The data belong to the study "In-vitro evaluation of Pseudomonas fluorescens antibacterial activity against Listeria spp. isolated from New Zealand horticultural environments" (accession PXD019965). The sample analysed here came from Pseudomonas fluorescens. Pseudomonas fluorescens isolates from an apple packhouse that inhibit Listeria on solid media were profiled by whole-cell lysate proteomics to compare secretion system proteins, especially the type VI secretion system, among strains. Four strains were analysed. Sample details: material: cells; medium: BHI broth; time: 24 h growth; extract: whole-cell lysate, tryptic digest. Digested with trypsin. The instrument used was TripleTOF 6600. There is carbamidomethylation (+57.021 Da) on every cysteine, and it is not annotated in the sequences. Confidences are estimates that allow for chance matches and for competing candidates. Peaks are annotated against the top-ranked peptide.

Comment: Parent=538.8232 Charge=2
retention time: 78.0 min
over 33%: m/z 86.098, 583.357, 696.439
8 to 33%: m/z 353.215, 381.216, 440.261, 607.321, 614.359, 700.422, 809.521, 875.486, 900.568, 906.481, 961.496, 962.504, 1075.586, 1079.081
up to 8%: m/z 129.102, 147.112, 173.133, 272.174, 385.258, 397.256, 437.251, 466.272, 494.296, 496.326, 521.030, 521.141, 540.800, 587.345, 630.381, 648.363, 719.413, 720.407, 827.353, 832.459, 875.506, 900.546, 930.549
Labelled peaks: {"y1 +K": 147.112, "y3 +HL": 397.256, "y4 +V": 496.326, "y5 +S": 583.357, "y6 +L": 696.439, "y7 +L": 809.521, "b4": 381.216, "b5 +L": 494.296, "b9": 930.549, "y1-H2O": 129.102, "internal LSVH": 437.251, "Imm-L/I": 86.098}
First choice: [Gln->pyro-Glu]-QGVLLSVHLK (99%)
Calculated monoisotopic mass: 1075.6390 Da
Cleavages seen: 6 of 9
Measured neutral mass: 1075.632 Da
Residues whose order the peaks leave open: Q1-V3, H8-L9